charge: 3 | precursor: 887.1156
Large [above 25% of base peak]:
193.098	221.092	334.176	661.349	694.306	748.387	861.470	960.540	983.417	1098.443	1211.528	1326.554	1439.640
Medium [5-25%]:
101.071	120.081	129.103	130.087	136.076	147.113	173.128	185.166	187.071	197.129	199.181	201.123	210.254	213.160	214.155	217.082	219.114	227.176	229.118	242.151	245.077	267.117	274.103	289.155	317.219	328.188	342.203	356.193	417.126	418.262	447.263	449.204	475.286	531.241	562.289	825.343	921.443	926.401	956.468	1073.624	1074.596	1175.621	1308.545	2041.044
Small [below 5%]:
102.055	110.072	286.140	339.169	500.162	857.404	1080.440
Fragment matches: 147.113 (y1), 317.219 (y3), 475.286 (y5), 661.349 (y7), 748.387 (y8), 861.470 (y9), 960.540 (y10), 1073.624 (y11), 242.151 (b2), 356.193 (b3), 857.404 (b8), 956.468 (b9), 129.103 (y1-H2O), 130.087 (y1-NH3), 201.123 (y4-NH3²⁺), 339.169 (b3-NH3), 101.071 (a1), 214.155 (a2), 274.103 (internal GDT), 328.188 (internal VID), 417.126 (internal DEGD), 102.055 (E immonium)
Peptide: QLNPSSETVIDEGDTLVISGEGTGLK
Chance of being right: 0.99
PTMs: none; Elemental formula: C112H187N29O45; Theoretical neutral mass: 2658.3236 Da; Backbone bonds with an ion: 12 of 25; Protein match: Uncharacterized protein YrvC (yrvC, O32046); Organism: Bacillus subtilis

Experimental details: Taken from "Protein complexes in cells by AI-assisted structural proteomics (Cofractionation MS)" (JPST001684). The sample was taken from Bacillus subtilis subsp. subtilis str. 168. The sample: strain: 168. For digestion, trypsin was used. Mass spectrometer used: Q Exactive.